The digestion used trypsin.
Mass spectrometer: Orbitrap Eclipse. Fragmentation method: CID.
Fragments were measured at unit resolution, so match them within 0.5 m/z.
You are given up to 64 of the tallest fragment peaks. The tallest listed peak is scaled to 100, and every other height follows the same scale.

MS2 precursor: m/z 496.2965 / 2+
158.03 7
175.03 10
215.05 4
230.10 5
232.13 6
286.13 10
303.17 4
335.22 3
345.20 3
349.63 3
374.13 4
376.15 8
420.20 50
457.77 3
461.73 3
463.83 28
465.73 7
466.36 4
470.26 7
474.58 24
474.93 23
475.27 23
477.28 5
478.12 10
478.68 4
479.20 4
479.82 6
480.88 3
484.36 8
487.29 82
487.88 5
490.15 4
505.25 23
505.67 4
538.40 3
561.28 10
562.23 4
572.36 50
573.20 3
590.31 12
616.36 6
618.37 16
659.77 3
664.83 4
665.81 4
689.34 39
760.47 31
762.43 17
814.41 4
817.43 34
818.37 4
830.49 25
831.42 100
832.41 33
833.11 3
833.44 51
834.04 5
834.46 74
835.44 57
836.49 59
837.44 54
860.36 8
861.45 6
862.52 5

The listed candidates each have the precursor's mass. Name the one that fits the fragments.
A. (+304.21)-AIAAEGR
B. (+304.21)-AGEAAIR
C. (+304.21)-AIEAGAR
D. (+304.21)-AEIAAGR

Result: D, (+304.21)-AEIAAGR. How many b and y ions match? 6 for A, 5 for B, 8 for C and 12 for D.

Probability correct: 95%
Fragment assignments:
- 158.03: y1-NH3
- 175.03: y1
- 215.05: y2-NH3
- 232.13: y2
- 286.13: y3-NH3
- 303.17: y3
- 374.13: y4
- 376.15: b1
- 470.26: y5-NH3
- 477.28: a2
- 505.25: b2
- 590.31: a3
- 616.36: y6
- 618.37: b3
- 689.34: b4
- 760.47: b5
- 817.43: b6
- 818.37: b6 M+1